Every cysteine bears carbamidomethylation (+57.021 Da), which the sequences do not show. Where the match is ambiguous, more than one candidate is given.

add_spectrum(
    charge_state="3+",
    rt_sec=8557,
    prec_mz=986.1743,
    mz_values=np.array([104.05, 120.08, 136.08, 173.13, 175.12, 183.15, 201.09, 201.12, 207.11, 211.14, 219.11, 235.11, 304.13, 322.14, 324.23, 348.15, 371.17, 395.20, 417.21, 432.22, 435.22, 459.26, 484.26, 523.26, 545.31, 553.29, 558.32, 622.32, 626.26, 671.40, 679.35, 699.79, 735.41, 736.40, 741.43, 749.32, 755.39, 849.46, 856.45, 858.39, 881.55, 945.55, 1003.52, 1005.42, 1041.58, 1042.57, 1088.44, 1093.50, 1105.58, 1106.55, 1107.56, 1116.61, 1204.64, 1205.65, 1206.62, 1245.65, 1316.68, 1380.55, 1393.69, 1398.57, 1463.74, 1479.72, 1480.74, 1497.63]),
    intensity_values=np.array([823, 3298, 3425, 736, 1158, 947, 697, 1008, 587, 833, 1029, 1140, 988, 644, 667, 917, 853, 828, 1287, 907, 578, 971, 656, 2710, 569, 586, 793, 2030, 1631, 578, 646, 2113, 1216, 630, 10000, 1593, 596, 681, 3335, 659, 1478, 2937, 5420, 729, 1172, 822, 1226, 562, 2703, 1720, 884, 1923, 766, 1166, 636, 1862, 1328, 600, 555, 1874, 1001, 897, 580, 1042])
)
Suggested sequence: YASILMGISNGVGTLSGMVCPIIVGAM[+15.9949]TK
Match probability: 0.95
Modifications: oxidation on M27
Calculated mass: 2955.4942 Da
Error: +2.3 ppm
Fragment matches: 395.20: y3, 523.26: y5, 622.32: y6, 735.41: y7, 945.55: y9, 1105.58: y10, 553.29: y10++, 1204.64: y11, 1479.72: y14, 235.11: b2, 322.14: b3, 435.22: b4, 679.35: b6, 849.46: b8, 1107.56: b11, 1206.62: b12, 459.26: y5-CH4SO, 558.32: y6-CH4SO, 881.55: y9-CH4SO, 1041.58: y10-CH4SO, 304.13: b3-H2O, 417.21: b4-H2O, 207.11: a2, 324.23: int PII, 484.26: int CPII, 104.05: imm. M, 136.08: imm. Y

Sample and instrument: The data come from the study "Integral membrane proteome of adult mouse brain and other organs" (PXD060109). This sample is of Mus musculus origin. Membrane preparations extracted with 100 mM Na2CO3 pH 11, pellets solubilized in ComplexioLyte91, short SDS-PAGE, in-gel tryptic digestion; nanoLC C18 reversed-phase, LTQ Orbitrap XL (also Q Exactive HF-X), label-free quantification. Sample conditions: genotype: wild type; material: forebrain; extract: integral membrane fraction (carbonate-extracted); time: adult. Enzymatic digestion was performed using trypsin.